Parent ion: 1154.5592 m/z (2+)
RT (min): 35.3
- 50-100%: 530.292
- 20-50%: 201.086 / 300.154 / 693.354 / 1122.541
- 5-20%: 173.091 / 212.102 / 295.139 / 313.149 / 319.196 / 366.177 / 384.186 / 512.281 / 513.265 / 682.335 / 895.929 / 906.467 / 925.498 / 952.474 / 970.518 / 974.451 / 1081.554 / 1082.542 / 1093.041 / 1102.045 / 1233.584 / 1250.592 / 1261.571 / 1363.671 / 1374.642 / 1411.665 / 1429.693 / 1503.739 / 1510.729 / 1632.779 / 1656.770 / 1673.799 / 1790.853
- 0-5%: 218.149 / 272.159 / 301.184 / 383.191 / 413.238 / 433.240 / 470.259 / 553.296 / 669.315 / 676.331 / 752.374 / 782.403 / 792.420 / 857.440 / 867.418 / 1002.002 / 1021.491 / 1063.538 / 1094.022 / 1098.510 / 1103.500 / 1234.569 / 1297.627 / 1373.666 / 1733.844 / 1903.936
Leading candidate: no reliable match

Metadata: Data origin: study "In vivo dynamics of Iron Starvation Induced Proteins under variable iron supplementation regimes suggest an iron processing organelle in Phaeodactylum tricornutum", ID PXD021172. organism=Phaeodactylum tricornutum. Sample conditions: material: cells. Protease: trypsin. The instrument used was Q Exactive Plus.